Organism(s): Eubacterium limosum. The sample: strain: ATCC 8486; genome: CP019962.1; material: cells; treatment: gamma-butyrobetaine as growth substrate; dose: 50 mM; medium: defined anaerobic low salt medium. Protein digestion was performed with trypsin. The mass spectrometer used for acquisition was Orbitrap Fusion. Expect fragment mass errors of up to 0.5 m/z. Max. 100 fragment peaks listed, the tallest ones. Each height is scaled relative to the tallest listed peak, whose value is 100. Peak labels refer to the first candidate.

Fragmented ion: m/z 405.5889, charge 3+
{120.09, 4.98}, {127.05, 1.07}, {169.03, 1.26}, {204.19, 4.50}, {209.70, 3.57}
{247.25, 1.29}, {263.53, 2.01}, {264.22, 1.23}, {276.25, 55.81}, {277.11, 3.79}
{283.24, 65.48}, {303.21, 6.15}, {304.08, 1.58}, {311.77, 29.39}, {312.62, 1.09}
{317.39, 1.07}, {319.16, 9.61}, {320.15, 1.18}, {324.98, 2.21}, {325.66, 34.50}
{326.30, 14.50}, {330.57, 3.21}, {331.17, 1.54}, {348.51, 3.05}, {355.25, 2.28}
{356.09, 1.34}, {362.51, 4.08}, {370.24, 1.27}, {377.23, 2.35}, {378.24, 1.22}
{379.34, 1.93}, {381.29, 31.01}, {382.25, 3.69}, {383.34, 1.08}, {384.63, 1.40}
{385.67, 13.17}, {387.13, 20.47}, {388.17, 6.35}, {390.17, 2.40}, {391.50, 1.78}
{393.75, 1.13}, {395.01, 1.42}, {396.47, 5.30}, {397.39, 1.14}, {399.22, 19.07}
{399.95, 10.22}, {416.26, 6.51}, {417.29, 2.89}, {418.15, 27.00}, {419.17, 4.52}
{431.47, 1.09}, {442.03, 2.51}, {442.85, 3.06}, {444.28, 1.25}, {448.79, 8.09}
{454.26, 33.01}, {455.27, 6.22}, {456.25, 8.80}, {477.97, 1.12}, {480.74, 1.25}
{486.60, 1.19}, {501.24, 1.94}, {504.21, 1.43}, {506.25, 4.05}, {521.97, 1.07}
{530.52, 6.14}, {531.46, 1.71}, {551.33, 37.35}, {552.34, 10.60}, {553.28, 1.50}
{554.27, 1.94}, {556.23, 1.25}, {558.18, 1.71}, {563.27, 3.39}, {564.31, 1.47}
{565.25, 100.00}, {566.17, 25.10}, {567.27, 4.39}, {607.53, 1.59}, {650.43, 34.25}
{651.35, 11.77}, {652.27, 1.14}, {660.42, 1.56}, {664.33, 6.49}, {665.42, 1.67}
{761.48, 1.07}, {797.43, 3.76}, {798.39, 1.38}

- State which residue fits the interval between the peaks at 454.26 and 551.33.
  For a gap of 97.07, the match is proline (P), with residue mass 97.05.

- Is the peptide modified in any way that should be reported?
  No modifications to list.

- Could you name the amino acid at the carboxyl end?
  Lysine, written K.

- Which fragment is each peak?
  y2 at 204.19 | y3 at 319.16 | y4 at 418.15 | y4++ at 209.70 | y5 at 565.25 | y5++ at 283.24 | y6 at 664.33 | y7++ at 381.29 | b3 at 355.25 | b4 at 454.26 | b5 at 551.33 | b5++ at 276.25 | b6 at 650.43 | b6++ at 325.66 | b7 at 797.43 | b7++ at 399.22 | b8++ at 448.79 | b9++ at 506.25 | immonium F at 120.09 | y4 13C at 419.17 | b4 13C at 455.27 | b5 13C at 552.34 | y5 13C at 566.17 | b6 13C at 651.35 | y6 13C at 665.42 | b7 13C at 798.39

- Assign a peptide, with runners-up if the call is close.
  #1 KLLVPVFVDGK | secure, 99%

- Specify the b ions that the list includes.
  b3, b4, b5, b6, b7, b8 and b9.

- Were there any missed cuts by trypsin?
  The enzyme failed to cut after K1, giving a count of 1.

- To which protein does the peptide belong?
  Nicotinate phosphoribosyltransferase (B2M23_05935, A0AAC9QT03), residues 412 to 422.

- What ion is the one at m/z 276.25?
  m/z 276.25 is assigned as b5++, that is, the first 5 residues (KLLVP), charge 2+.